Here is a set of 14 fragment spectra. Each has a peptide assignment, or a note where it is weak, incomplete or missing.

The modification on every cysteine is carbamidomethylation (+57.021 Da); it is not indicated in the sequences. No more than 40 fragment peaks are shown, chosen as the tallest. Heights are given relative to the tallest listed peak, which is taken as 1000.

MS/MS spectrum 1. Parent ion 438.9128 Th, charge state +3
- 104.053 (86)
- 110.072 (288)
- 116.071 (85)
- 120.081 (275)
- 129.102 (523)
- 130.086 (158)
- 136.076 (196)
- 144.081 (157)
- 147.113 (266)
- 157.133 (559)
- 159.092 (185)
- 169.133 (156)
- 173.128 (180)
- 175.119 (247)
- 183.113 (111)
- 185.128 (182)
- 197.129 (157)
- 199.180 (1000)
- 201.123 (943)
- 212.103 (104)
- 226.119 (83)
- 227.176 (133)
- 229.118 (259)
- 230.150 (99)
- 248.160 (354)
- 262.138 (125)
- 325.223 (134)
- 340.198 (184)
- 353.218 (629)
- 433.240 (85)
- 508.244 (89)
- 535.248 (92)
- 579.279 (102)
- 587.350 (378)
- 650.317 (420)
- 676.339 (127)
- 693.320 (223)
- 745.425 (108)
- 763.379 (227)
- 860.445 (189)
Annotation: 147.113 -> y1+; 248.160 -> y2+; 587.350 -> y5+; 745.425 -> y7+; 860.445 -> y8+; 227.176 -> b2+; 129.102 -> y1-H2O+; 130.086 -> y1-NH3+; 230.150 -> y2-H2O+; 116.071 -> y2-NH3++; 199.180 -> a2+; 433.240 -> parent-NH3+++; 340.198 -> internal-PNK
Best candidate: LIDLDGTPNKTK
Confidence: high
Also possible: nothing close
Modified residues: none; Explained intensity: 36%; Bond coverage: 6 of 11; Protein match: Enolase (emp-7, Q7RV85)

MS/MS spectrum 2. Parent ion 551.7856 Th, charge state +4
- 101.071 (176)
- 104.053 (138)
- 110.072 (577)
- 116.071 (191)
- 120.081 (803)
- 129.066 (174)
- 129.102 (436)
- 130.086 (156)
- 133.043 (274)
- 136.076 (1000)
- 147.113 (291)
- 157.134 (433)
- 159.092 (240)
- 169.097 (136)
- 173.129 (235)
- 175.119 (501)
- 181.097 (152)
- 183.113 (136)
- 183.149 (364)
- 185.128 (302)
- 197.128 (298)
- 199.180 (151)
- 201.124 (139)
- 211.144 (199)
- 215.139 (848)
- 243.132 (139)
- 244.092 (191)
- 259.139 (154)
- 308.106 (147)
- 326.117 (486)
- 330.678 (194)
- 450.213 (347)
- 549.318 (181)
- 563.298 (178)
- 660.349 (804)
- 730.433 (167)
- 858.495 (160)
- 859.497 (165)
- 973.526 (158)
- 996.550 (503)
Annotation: 175.119 -> y1+; 450.213 -> y4+; 563.298 -> y5+; 660.349 -> y6+; 330.678 -> y6++; 185.128 -> b2+; 157.134 -> a2+; 104.053 -> imm(M); 136.076 -> imm(Y)
Best candidate: ALASAPAAGAAAAAYTDVPISGMR via the M+1 peak
Confidence: low
Also possible: nothing close

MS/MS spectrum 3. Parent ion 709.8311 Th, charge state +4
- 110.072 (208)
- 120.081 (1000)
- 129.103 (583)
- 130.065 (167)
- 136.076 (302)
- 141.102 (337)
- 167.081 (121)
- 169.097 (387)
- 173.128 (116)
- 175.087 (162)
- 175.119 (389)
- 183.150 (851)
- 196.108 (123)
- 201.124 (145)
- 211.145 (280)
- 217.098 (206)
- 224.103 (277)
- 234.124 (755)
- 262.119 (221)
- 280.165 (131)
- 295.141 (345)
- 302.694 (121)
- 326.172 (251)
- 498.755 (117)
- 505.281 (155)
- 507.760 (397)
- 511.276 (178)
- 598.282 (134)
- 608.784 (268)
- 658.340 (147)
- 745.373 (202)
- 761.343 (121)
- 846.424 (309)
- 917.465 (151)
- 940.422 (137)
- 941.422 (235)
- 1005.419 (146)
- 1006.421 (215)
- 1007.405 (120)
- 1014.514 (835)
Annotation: none made
Best candidate: none found

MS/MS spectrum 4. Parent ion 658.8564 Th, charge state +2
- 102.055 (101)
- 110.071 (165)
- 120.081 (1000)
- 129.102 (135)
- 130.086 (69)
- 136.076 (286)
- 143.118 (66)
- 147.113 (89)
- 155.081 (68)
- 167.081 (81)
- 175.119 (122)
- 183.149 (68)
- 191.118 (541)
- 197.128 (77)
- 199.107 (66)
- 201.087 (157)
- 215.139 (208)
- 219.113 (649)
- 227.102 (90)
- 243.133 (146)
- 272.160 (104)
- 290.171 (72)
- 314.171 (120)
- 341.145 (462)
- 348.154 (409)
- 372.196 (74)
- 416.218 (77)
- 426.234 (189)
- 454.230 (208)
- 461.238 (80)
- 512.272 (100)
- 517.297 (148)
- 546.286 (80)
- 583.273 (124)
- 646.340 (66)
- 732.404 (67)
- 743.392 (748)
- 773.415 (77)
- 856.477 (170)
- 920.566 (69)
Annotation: 147.113 -> y1+; 290.171 -> y2+; 517.297 -> y4+; 646.340 -> y5+; 743.392 -> y6+; 372.196 -> y6++; 856.477 -> y7+; 219.113 -> b2+; 348.154 -> b3+; 461.238 -> b4+; 129.102 -> y1-H2O+; 130.086 -> y1-NH3+; 272.160 -> y2-H2O+; 191.118 -> a2+; 199.107 -> internal-PE-CO; 201.087 -> internal-AE; 215.139 -> internal-EL-CO; 227.102 -> internal-PE; 243.133 -> internal-EL; 314.171 -> internal-AEL; 341.145 -> internal-PEN; 454.230 -> internal-LPEN; 102.055 -> imm(E); 120.081 -> imm(F)
Best candidate: FAELLPENIE[Methyl]K
Confidence: fairly high
Also possible: nothing close
Modified residues: methylation on E10; Explained intensity: 77%; Bond coverage: 8 of 10; Protein match: Citrate synthase, mitochondrial (cit-1, P34085)

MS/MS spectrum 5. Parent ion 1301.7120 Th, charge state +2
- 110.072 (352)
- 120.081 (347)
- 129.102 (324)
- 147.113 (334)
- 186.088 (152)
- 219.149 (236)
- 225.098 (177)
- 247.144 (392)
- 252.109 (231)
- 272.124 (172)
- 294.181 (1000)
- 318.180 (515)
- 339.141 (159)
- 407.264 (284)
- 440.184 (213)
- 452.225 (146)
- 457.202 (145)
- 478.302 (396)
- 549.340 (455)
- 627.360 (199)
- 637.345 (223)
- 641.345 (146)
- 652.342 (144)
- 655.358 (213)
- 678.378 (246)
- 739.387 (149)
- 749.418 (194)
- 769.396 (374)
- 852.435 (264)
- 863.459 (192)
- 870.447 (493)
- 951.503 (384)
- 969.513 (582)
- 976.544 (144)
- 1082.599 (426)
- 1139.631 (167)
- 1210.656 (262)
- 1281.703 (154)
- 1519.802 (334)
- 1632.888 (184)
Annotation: 147.113 -> y1+; 294.181 -> y2+; 407.264 -> y3+; 478.302 -> y4+; 549.340 -> y5+; 678.378 -> y6+; 749.418 -> y7+; 863.459 -> y8+; 976.544 -> y9+; 1519.802 -> y16+; 1632.888 -> y17+; 247.144 -> b2+; 318.180 -> b3+; 655.358 -> b6+; 769.396 -> b7+; 870.447 -> b8+; 969.513 -> b9+; 1082.599 -> b10+; 1139.631 -> b11+; 1210.656 -> b12+; 1281.703 -> b13+; 641.345 -> b13++; 129.102 -> y1-H2O+; 652.342 -> y13-NH3++; 637.345 -> b6-H2O+; 852.435 -> b8-H2O+; 951.503 -> b9-H2O+; 219.149 -> a2+; 627.360 -> a6+; 186.088 -> internal-NA; 225.098 -> internal-SH; 252.109 -> internal-HN; 272.124 -> internal-AEA; 339.141 -> internal-SHN; 452.225 -> internal-LSHN; 110.072 -> imm(H); 120.081 -> imm(F)
Best candidate: FVALSHNTVIGAAGSSILNAEAAIFK via the M+1 peak
Confidence: high
Also possible: nothing close
Modified residues: none; Explained intensity: 96%; Bond coverage: 19 of 25; Protein match: Aspartate-semialdehyde dehydrogenase (hom-1, Q7SF95)

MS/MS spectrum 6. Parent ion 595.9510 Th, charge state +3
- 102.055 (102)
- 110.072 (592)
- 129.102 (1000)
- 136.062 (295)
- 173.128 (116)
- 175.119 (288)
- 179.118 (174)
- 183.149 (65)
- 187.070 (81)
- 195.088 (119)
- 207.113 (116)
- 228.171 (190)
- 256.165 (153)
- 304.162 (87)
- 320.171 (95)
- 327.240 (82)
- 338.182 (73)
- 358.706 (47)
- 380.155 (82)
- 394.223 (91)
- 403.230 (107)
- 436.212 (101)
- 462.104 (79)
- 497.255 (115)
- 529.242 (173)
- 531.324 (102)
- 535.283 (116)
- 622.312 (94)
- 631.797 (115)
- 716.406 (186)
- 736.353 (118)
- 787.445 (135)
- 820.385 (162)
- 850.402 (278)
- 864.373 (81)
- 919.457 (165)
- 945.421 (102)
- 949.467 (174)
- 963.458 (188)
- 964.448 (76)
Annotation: 175.119 -> y1+; 304.162 -> y2+; 403.230 -> y3+; 531.324 -> y4+; 716.406 -> y6+; 358.706 -> y6++; 787.445 -> y7+; 394.223 -> y7++; 631.797 -> y12++; 529.242 -> y15+++; 338.182 -> b3+; 320.171 -> b3-H2O+; 173.128 -> a2+; 102.055 -> imm(E); 110.072 -> imm(H)
Best candidate: SLHGESGSDEAGQKVER
Confidence: high
Also possible: nothing close
Modified residues: none; Explained intensity: 35%; Bond coverage: 9 of 16; Protein match: Small ribosomal subunit protein eS1 (rps1, Q871N9)

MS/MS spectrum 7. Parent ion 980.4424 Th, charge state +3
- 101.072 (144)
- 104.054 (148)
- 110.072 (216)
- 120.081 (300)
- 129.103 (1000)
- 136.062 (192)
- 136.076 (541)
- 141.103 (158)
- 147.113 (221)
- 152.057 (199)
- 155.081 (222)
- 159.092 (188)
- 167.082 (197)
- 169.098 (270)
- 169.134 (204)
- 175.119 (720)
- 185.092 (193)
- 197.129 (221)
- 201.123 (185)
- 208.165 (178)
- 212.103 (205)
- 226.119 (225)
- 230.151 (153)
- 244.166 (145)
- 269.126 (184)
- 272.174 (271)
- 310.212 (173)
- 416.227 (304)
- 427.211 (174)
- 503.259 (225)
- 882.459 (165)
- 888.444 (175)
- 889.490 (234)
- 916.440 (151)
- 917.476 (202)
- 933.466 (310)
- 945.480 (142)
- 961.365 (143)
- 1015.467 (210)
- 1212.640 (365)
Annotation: 175.119 -> y1+; 933.466 -> y9+; 230.151 -> b2+; 916.440 -> y9-NH3+; 1212.640 -> y12-H3PO4+; 110.072 -> imm(H)
Best candidate: TKEGNTDPSSTSHPTSPVT[Phospho]PTSASSLDR via the M+2 peak
Confidence: very low
Also possible: TKEGNTDPSSTSHPTS[Phospho]PVTPTSASSLDR via the M+2 peak (very low)
Same sequence; the site is what is uncertain.

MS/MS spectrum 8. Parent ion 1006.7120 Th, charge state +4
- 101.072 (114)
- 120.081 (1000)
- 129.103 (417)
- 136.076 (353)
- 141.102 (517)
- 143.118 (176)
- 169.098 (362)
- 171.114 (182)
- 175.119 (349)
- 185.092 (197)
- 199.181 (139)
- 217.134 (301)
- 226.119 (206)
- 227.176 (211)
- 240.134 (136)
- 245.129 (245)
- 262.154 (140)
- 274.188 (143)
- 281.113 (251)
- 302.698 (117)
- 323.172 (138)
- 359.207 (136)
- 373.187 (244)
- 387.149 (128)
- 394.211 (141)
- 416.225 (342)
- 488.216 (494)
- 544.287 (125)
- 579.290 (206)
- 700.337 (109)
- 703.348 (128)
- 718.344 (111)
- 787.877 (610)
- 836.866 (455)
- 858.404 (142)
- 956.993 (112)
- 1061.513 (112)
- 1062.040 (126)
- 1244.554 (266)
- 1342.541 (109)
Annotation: 175.119 -> y1+; 262.154 -> y2+; 359.207 -> y3+; 416.225 -> y4+; 544.287 -> y5+; 718.344 -> y7+; 1342.541 -> y13+; 169.098 -> b2+; 394.211 -> b4+; 245.129 -> y2-NH3+; 700.337 -> y7-H2O+; 858.404 -> y9-H3PO4+; 1244.554 -> y13-H3PO4+; 141.102 -> a2+; 143.118 -> internal-VA-CO; 171.114 -> internal-VA; 185.092 -> internal-PS; 226.119 -> internal-PQ; 323.172 -> internal-PPQ; 373.187 -> internal-PFQ; 488.216 -> internal-DPFQ; 101.072 -> imm(Q); 120.081 -> imm(F); 136.076 -> imm(Y)
Best candidate: APPQAENPRPTLVAGNSYLTDPFQDPSSDS[Phospho]ASSQGPSR via the M+2 peak
Confidence: very low
Also possible: APPQAENPRPTLVAGNSYLTDPFQDPSSDSAS[Phospho]SQGPSR via the M+2 peak (very low); APPQAENPRPTLVAGNSYLTDPFQDPSSDSASS[Phospho]QGPSR via the M+2 peak (very low)
Same sequence; the site is what is uncertain.
Protein match: Glycosyltransferase 2-like domain-containing protein (NCU08226, Q7S3L7)

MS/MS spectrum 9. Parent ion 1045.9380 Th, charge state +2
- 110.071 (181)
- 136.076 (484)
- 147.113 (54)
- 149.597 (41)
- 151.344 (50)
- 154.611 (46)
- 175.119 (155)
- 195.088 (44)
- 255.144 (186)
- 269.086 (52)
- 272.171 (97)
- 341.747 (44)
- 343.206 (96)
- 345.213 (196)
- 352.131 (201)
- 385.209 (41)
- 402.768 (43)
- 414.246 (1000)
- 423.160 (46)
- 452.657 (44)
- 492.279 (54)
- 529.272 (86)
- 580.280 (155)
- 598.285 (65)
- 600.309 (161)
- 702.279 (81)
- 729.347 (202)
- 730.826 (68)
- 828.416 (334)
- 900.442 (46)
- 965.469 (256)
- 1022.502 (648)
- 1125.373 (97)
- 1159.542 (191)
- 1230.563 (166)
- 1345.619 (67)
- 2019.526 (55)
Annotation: 175.119 -> y1+; 272.171 -> y2+; 343.206 -> y3+; 414.246 -> y4+; 529.272 -> y5+; 600.309 -> y6+; 729.347 -> y7+; 828.416 -> y8+; 965.469 -> y9+; 1022.502 -> y10+; 1159.542 -> y11+; 580.280 -> y11++; 1345.619 -> y13+; 730.826 -> y14++; 352.131 -> b3+; 1125.373 -> b10+; 255.144 -> y2-NH3+; 195.088 -> internal-HG; 110.071 -> imm(H); 136.076 -> imm(Y)
Best candidate: MGYYDDDAHGHVEADAAPR via the M+1 peak
Confidence: high
Also possible: nothing close
Modified residues: none; Explained intensity: 81%; Bond coverage: 14 of 18; Protein match: Woronin body major protein (hex-1, P87252)

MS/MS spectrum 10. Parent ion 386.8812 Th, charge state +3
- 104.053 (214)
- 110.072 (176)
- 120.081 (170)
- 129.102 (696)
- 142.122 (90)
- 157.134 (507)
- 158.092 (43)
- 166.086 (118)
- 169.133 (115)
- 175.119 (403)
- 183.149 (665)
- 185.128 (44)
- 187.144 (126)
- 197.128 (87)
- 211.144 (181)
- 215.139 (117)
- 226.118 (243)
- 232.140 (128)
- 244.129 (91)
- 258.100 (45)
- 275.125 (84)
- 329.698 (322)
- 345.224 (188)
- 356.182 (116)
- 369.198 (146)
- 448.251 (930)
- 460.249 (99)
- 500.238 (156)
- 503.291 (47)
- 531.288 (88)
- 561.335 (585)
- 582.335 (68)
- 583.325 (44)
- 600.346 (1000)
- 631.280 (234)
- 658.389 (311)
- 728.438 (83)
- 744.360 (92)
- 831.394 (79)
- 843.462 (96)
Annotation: none made
Best candidate: no reliable match

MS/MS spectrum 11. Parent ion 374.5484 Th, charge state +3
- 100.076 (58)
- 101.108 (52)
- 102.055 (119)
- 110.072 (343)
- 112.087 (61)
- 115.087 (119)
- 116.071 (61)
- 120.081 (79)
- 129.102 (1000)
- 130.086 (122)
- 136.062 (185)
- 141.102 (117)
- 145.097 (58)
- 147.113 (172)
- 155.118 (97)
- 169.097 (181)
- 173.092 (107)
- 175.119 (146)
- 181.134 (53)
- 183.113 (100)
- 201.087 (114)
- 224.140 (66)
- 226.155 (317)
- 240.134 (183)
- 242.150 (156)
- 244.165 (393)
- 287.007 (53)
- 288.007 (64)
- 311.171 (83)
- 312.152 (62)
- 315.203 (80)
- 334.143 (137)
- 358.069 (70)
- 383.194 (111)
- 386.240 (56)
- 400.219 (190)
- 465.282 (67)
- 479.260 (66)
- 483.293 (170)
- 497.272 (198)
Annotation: 147.113 -> y1+; 244.165 -> y2+; 400.219 -> b4+; 497.272 -> b5+; 129.102 -> y1-H2O+; 130.086 -> y1-NH3+; 226.155 -> y2-H2O+; 383.194 -> b4-NH3+; 479.260 -> b5-H2O+; 240.134 -> b5-H2O++; 101.108 -> a1+; 112.087 -> imm(R-NH3)
Best candidate: KSPSPQRPPK
Confidence: low
Also possible: nothing close

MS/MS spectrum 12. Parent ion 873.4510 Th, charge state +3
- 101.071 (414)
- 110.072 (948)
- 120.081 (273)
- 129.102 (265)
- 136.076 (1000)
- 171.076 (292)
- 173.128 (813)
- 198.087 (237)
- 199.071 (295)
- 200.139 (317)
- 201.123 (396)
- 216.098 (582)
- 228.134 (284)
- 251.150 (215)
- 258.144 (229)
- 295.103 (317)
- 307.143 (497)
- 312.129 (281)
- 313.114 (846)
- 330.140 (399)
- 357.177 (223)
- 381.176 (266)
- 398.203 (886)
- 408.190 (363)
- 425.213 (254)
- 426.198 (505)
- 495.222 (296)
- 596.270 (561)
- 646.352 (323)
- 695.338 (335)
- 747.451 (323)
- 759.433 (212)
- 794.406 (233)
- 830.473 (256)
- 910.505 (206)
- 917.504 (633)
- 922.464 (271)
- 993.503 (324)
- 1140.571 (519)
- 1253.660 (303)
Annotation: 307.143 -> y2+; 408.190 -> y3+; 495.222 -> y4+; 596.270 -> y5+; 695.338 -> y6+; 794.406 -> y7+; 922.464 -> y8+; 993.503 -> y9+; 1140.571 -> y10+; 1253.660 -> y11+; 216.098 -> b2+; 330.140 -> b3+; 129.102 -> y1-H2O+; 198.087 -> b2-H2O+; 199.071 -> b2-NH3+; 312.129 -> b3-H2O+; 313.114 -> b3-NH3+; 425.213 -> b4-H2O+; 426.198 -> b4-NH3+; 101.071 -> a1+; 173.128 -> internal-SL-CO; 200.139 -> internal-NI-CO; 201.123 -> internal-SL; 228.134 -> internal-NI; 251.150 -> internal-LH; 357.177 -> internal-LQD; 110.072 -> imm(H); 120.081 -> imm(F)
Best candidate: QSNILQDIDSLHLFAQVVTSTCK via the M+1 peak
Confidence: high
Also possible: nothing close
Modified residues: only the fixed ones; Explained intensity: 69%; Bond coverage: 12 of 22; Protein match: Coatomer subunit delta (NCU00493, Q7RWT5)

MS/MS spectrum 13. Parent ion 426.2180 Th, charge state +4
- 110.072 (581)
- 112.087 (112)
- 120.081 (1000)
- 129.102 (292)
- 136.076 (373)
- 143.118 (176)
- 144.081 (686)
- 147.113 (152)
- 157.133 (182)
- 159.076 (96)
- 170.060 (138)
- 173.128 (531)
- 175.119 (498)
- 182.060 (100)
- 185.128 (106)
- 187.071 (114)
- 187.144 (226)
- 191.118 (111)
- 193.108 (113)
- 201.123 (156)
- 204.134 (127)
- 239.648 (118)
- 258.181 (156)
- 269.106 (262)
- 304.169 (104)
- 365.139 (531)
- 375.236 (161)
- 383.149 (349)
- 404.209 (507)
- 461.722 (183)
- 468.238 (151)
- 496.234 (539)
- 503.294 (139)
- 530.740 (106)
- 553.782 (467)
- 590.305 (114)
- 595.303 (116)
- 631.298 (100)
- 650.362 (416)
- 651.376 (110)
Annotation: 175.119 -> y1+; 239.648 -> y3++; 304.169 -> y4++; 404.209 -> y6++; 461.722 -> y7++; 553.782 -> y9++; 269.106 -> b2+; 383.149 -> b3+; 496.234 -> b4+; 595.303 -> b5+; 590.305 -> y4-NH3+; 365.139 -> b3-H2O+; 468.238 -> a4+; 157.133 -> internal-LA-CO; 159.076 -> internal-AD-CO; 185.128 -> internal-LA; 187.071 -> internal-AD; 110.072 -> imm(H); 112.087 -> imm(R-NH3); 120.081 -> imm(F)
Best candidate: HMNLVLADAEEFRR via the M+1 peak
Confidence: high
Also possible: nothing close
Modified residues: none; Explained intensity: 58%; Bond coverage: 9 of 13; Protein match: Sm protein B (NCU02508, Q7SHV3)

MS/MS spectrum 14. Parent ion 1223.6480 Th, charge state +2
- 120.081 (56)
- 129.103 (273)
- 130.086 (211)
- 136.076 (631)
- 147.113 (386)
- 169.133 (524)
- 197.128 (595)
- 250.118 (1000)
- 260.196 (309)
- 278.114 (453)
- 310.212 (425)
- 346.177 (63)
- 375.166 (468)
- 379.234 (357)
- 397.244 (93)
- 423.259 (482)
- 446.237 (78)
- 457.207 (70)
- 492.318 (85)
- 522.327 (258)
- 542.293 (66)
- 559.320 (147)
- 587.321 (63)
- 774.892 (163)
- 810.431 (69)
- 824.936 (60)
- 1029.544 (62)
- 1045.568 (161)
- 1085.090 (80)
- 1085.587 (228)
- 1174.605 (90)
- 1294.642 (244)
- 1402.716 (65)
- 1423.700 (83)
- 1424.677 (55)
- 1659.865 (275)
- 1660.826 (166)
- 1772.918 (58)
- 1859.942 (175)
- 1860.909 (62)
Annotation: 147.113 -> y1+; 260.196 -> y2+; 423.259 -> y3+; 522.327 -> y4+; 1174.605 -> y10+; 1402.716 -> y12+; 1659.865 -> y15+; 1772.918 -> y16+; 1859.942 -> y17+; 1085.090 -> y20++; 278.114 -> b2+; 375.166 -> b3+; 587.321 -> b5+; 1423.700 -> b13+; 129.103 -> y1-H2O+; 130.086 -> y1-NH3+; 457.207 -> b4-NH3+; 250.118 -> a2+; 559.320 -> a5+; 169.133 -> internal-PV-CO; 197.128 -> internal-PV; 310.212 -> internal-PVL; 346.177 -> internal-PFT; 397.244 -> internal-PVLS; 120.081 -> imm(F); 136.076 -> imm(Y)
Best candidate: NYPVLSIGSLLDEPFTGVVYLK, carrying a sodium ion in place of a proton (+21.982 Da) at an undetermined site
Confidence: fairly high
Also possible: nothing close
Protein match: 4-amino-5-hydroxymethyl-2-methylpyrimidine phosphate synthase (nmt-1, A7UXC1)

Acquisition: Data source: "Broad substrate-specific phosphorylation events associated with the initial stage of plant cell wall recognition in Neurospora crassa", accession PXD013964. Organism: Neurospora crassa. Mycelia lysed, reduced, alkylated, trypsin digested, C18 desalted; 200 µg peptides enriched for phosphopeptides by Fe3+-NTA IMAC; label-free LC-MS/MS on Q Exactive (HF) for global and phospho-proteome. The digesting enzyme was trypsin.